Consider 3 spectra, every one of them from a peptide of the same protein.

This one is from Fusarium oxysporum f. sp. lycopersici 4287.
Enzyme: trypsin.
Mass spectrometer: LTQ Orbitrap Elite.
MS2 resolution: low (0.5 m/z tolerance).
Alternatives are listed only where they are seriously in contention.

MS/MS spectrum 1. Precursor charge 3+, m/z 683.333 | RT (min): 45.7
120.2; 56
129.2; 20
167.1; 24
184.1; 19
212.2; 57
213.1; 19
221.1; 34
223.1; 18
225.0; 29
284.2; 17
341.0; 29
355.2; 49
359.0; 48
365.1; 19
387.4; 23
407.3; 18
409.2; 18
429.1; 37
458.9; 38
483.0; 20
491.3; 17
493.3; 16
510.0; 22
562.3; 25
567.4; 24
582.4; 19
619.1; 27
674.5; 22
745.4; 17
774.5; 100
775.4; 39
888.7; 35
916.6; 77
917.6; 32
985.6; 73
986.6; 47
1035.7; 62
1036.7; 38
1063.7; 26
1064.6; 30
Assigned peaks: 491.3: y4, 562.3: y5 +A, 774.5: y7 +PD, 888.7: y8 +N, 985.6: y9 +P, 493.3: y9²⁺, 407.3: b3 +SYR, 674.5: b6 +VPA, 745.4: b7 +A, 916.6: b9 +NG, 458.9: b9²⁺, 1063.7: b10 +F, 129.2: y1-H2O, 223.1: a2, 120.2: immonium F, 775.4: y7 13C, 917.6: b9 13C, 986.6: y9 13C
Match: SYRVPAANGFPNPDASQEK (99%)

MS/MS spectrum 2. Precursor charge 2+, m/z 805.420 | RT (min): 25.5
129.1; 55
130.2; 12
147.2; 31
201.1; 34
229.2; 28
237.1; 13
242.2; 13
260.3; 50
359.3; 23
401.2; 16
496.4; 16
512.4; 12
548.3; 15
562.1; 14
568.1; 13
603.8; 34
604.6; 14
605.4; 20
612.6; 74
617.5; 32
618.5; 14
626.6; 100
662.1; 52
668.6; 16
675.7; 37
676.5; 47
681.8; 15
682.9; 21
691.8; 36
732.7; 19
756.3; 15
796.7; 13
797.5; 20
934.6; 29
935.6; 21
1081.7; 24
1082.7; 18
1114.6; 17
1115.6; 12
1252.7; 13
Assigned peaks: 147.2: y1 +K, 260.3: y2 +L, 359.3: y3 +V, 496.4: y4 +H, 668.6: y6 +AT, 797.5: y7 +E, 934.6: y8 +H, 1081.7: y9 +F, 605.4: y10²⁺ +K, 691.8: y12²⁺ +GD, 756.3: y13²⁺ +E, 229.2: b2 +VE, 401.2: b4 +GD, 676.5: b6 +KF, 1114.6: b10, 626.6: b11²⁺ +H, 732.7: b13²⁺ +VL, 129.1: y1-H2O, 242.2: y2-H2O, 512.4: b5-NH3, 201.1: a2, 796.7: prec-H2O²⁺, 935.6: y8 13C, 1082.7: y9 13C, 1115.6: b10 13C
Match: VEGDKFHEATHVLK (99%)

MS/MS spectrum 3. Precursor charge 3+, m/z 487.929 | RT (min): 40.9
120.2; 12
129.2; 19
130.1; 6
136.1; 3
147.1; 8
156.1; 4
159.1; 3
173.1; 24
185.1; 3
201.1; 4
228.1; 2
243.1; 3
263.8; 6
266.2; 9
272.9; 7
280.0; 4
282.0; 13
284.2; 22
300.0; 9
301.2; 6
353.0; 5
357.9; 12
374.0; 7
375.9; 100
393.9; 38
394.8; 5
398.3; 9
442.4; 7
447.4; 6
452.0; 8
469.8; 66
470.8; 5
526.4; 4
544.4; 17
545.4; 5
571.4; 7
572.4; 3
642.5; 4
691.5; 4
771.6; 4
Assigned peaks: 147.1: y1 +K, 284.2: y2 +H, 447.4: y3 +Y, 544.4: y4 +P, 272.9: y4²⁺, 691.5: y5 +F, 201.1: b2 +TV, 442.4: b4 +KL, 571.4: b5 +E, 642.5: b6 +A, 771.6: b7 +E, 129.2: y1-H2O, 266.2: y2-H2O, 526.4: y4-H2O, 173.1: a2, 120.2: immonium F, 136.1: immonium Y, 545.4: y4 13C, 572.4: b5 13C
Match: TVKLEAEFPYHK (99%)

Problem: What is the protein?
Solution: Late sexual development protein (FOXG_13854, A0A0J9VWV5).

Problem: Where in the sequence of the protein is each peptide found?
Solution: SYRVPAANGFPNPDASQEK (24-42), VEGDKFHEATHVLK (99-112), TVKLEAEFPYHK (307-318).

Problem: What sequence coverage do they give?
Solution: The covered part amounts to 45 of 367 residues (12%).